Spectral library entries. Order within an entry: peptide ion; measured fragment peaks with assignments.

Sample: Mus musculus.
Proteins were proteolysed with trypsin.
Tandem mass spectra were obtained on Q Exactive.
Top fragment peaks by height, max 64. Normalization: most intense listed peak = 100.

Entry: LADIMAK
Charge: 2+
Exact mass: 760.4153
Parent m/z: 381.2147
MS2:
add_peak(157.134, 100.0) (a2)
add_peak(648.338, 86.0) (y6)
add_peak(577.301, 66.0) (y5)
add_peak(173.128, 51.0)
add_peak(218.150, 48.0) (y2)
add_peak(185.128, 38.0) (b2)
add_peak(147.113, 33.0) (y1)
add_peak(300.155, 33.0) (b3)
add_peak(560.325, 32.0)
add_peak(349.190, 31.0) (y3)
add_peak(462.273, 23.0) (y4)
add_peak(129.102, 22.0) (y1-H2O)
add_peak(229.118, 22.0) (int DI)
add_peak(201.123, 20.0) (y2-NH3)
add_peak(360.158, 17.0) (int DIM)
add_peak(431.198, 14.0) (int ADIM)
add_peak(130.086, 13.0) (y1-NH3)
add_peak(244.166, 12.0)
add_peak(104.053, 11.0) (M immonium)
add_peak(113.071, 11.0)
add_peak(199.180, 9.0)
add_peak(390.215, 7.0)
add_peak(101.071, 6.0)
add_peak(163.070, 6.0)
add_peak(170.061, 6.0)
add_peak(191.065, 6.0)
add_peak(129.066, 5.0)
add_peak(175.119, 5.0)
add_peak(102.055, 3.0)
add_peak(127.016, 3.0)
add_peak(159.092, 3.0)
add_peak(187.109, 3.0)
add_peak(240.099, 3.0)
add_peak(246.170, 3.0)
add_peak(444.294, 3.0)
add_peak(502.230, 3.0)
add_peak(110.072, 2.0)
add_peak(136.076, 2.0)
add_peak(141.065, 2.0)
add_peak(187.071, 2.0) (int AD)
add_peak(213.087, 2.0)
add_peak(315.139, 2.0)
add_peak(571.338, 2.0)
add_peak(650.339, 2.0)
add_peak(671.378, 2.0)
ID confidence: 0.99

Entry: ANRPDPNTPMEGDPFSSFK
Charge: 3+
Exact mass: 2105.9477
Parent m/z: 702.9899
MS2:
add_peak(712.367, 100.0) (y6)
add_peak(554.268, 92.0) (b5)
add_peak(866.411, 80.0) (b8)
add_peak(1013.460, 64.0) (y9)
add_peak(1241.550, 63.0) (y11)
add_peak(765.364, 62.0) (b7)
add_peak(884.414, 59.0) (y8)
add_peak(621.279, 58.0) (y11²⁺)
add_peak(1144.500, 42.0) (y10)
add_peak(838.418, 36.0) (a8)
add_peak(201.106, 32.0) (int PM-CO)
add_peak(822.387, 27.0)
add_peak(433.709, 24.0) (b8²⁺)
add_peak(229.101, 23.0) (int PM)
add_peak(848.401, 23.0) (b8-H2O)
add_peak(530.190, 18.0) (int PMEGD)
add_peak(153.102, 17.0)
add_peak(342.188, 16.0) (b3)
add_peak(358.143, 16.0) (int PME)
add_peak(424.704, 16.0) (b8-H2O²⁺)
add_peak(468.245, 16.0) (y4)
add_peak(473.726, 14.0) (b9-NH3²⁺)
add_peak(1243.550, 13.0)
add_peak(212.103, 12.0) (int PN)
add_peak(792.431, 12.0)
add_peak(383.185, 11.0) (b7²⁺)
add_peak(651.321, 11.0) (b6)
add_peak(827.392, 11.0) (y7)
add_peak(995.451, 11.0) (y9-H2O)
add_peak(147.113, 10.0) (y1)
add_peak(381.214, 10.0) (y3)
add_peak(411.200, 10.0)
add_peak(697.317, 10.0) (prec-NH3³⁺)
add_peak(1187.640, 10.0)
add_peak(460.226, 9.0)
add_peak(181.097, 8.0)
add_peak(294.181, 8.0) (y2)
add_peak(868.416, 8.0)
add_peak(1015.460, 8.0)
add_peak(313.150, 7.0) (int PNT)
add_peak(737.369, 7.0) (a7)
add_peak(805.390, 7.0)
add_peak(886.416, 7.0)
add_peak(1146.500, 7.0)
add_peak(279.134, 6.0)
add_peak(694.356, 6.0) (y6-H2O)
add_peak(782.766, 6.0)
add_peak(990.534, 6.0)
add_peak(1046.570, 6.0)
ID confidence: 0.99

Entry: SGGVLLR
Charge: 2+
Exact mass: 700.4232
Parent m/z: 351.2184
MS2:
add_peak(401.287, 100.0) (y3)
add_peak(145.061, 78.0) (b2)
add_peak(557.377, 77.0) (y5)
add_peak(117.066, 66.0) (a2)
add_peak(614.398, 61.0) (y6)
add_peak(202.082, 42.0) (b3)
add_peak(175.119, 40.0) (y1)
add_peak(288.203, 40.0) (y2)
add_peak(129.102, 37.0) (int GV-CO)
add_peak(500.355, 25.0) (y4)
add_peak(273.155, 22.0) (a4)
add_peak(147.113, 9.0)
add_peak(185.165, 9.0)
add_peak(271.176, 9.0) (y2-NH3)
add_peak(157.097, 7.0) (int GV)
add_peak(214.118, 7.0) (int GGV)
add_peak(301.151, 7.0) (b4)
add_peak(345.213, 7.0)
add_peak(184.072, 6.0) (b3-H2O)
add_peak(199.180, 6.0) (int LL-CO)
add_peak(250.681, 6.0) (y4²⁺)
add_peak(157.061, 5.0)
add_peak(248.161, 5.0)
add_peak(342.197, 5.0)
add_peak(384.260, 5.0) (y3-NH3)
add_peak(115.051, 4.0) (int GG)
add_peak(120.081, 4.0)
add_peak(171.149, 4.0)
add_peak(173.129, 4.0)
add_peak(186.124, 4.0)
add_peak(215.139, 4.0)
add_peak(227.175, 4.0) (int LL)
add_peak(396.187, 4.0)
add_peak(158.092, 3.0) (y1-NH3)
add_peak(187.144, 3.0)
add_peak(327.203, 3.0) (int GGVL)
add_peak(629.339, 3.0)
add_peak(130.086, 2.0)
add_peak(136.076, 2.0)
add_peak(145.097, 2.0)
add_peak(171.112, 2.0)
add_peak(254.150, 2.0)
add_peak(361.245, 2.0)
add_peak(559.381, 2.0)
add_peak(603.368, 2.0)
add_peak(112.087, 1.0) (R-NH3 immonium)
add_peak(366.250, 1.0)
add_peak(490.290, 1.0)
ID confidence: 0.99

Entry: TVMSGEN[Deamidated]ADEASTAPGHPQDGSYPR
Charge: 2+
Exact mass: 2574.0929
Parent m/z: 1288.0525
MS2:
add_peak(1210.560, 100.0) (y11)
add_peak(919.426, 97.0) (y8)
add_peak(579.289, 41.0) (y5)
add_peak(1656.680, 30.0) (b17)
add_peak(1279.050, 25.0) (prec-H2O²⁺)
add_peak(928.414, 22.0) (y18²⁺)
add_peak(1469.670, 20.0) (y14)
add_peak(1281.600, 19.0) (y12)
add_peak(1540.710, 14.0) (y15)
add_peak(1669.760, 14.0) (y16)
add_peak(1996.820, 14.0) (b20)
add_peak(1187.990, 13.0) (y23²⁺)
add_peak(1122.480, 11.0) (y22²⁺)
add_peak(1382.650, 11.0) (y13)
add_peak(1056.490, 10.0) (y9)
add_peak(272.171, 9.0) (y2)
add_peak(906.345, 9.0) (b9)
add_peak(985.926, 9.0) (y19²⁺)
add_peak(1784.780, 9.0) (y17)
add_peak(1106.430, 8.0) (b11)
add_peak(1347.530, 8.0) (b14-H2O)
add_peak(1365.550, 8.0) (b14)
add_peak(1493.680, 8.0)
add_peak(201.123, 7.0) (b2)
add_peak(1113.500, 7.0) (y10)
add_peak(1628.690, 7.0) (a17)
add_peak(694.313, 6.0) (y6)
add_peak(1035.390, 6.0) (b10)
add_peak(1855.810, 6.0) (y18)
add_peak(720.289, 5.0) (b7)
add_peak(835.386, 5.0) (y16²⁺)
add_peak(1078.960, 5.0) (y21²⁺)
add_peak(1270.060, 5.0)
add_peak(1329.530, 5.0)
add_peak(1970.850, 5.0) (y19)
add_peak(435.236, 4.0) (y3)
add_peak(520.174, 4.0)
add_peak(1088.430, 4.0) (b11-H2O)
add_peak(1193.510, 4.0)
add_peak(1266.040, 4.0)
add_peak(1276.510, 4.0) (b13-H2O)
add_peak(405.144, 3.0) (int MSGE)
add_peak(605.262, 3.0) (b6)
add_peak(706.234, 3.0)
add_peak(791.329, 3.0) (b8)
add_peak(888.329, 3.0) (b9-H2O)
add_peak(1017.380, 3.0) (b10-H2O)
add_peak(2156.910, 3.0) (y21)
add_peak(2304.930, 3.0)
ID confidence: 0.99

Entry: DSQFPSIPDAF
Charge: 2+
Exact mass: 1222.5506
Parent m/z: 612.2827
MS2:
add_peak(449.203, 100.0) (y4)
add_peak(101.071, 92.0) (Q immonium)
add_peak(213.087, 85.0) (int PD)
add_peak(166.086, 71.0) (y1)
add_peak(120.081, 69.0) (F immonium)
add_peak(284.124, 63.0) (int PDA)
add_peak(331.124, 50.0) (b3)
add_peak(478.193, 36.0) (b4)
add_peak(313.114, 30.0) (b3-H2O)
add_peak(185.092, 26.0) (int PS)
add_peak(237.122, 25.0) (y2)
add_peak(431.192, 21.0) (y4-H2O)
add_peak(280.165, 13.0) (int PSI-H2O)
add_peak(563.293, 11.0)
add_peak(746.372, 11.0) (y7)
add_peak(757.346, 11.0) (b7-H2O)
add_peak(167.082, 9.0) (int PS-H2O)
add_peak(185.056, 9.0) (b2-H2O)
add_peak(510.255, 9.0) (int PSIPD)
add_peak(110.072, 8.0)
add_peak(136.076, 8.0)
add_peak(298.176, 8.0) (int PSI)
add_peak(413.202, 8.0) (int SIPD)
add_peak(187.071, 7.0) (int DA)
add_peak(202.082, 7.0)
add_peak(203.066, 7.0) (b2)
add_peak(270.181, 7.0)
add_peak(129.066, 6.0)
add_peak(352.149, 6.0) (y3)
add_peak(775.356, 6.0) (b7)
add_peak(794.480, 6.0)
add_peak(102.055, 5.0)
add_peak(129.102, 5.0)
add_peak(159.092, 5.0)
add_peak(175.071, 5.0) (a2)
add_peak(216.098, 5.0) (int SQ)
add_peak(302.134, 5.0)
add_peak(385.185, 5.0)
add_peak(610.286, 5.0)
add_peak(130.066, 3.0)
add_peak(173.128, 3.0)
add_peak(198.087, 3.0) (int SQ-H2O)
add_peak(256.129, 3.0)
add_peak(276.133, 3.0) (int QF)
add_peak(427.235, 3.0)
add_peak(575.245, 3.0) (b5)
add_peak(644.268, 3.0) (b6-H2O)
add_peak(856.510, 3.0)
ID confidence: 0.99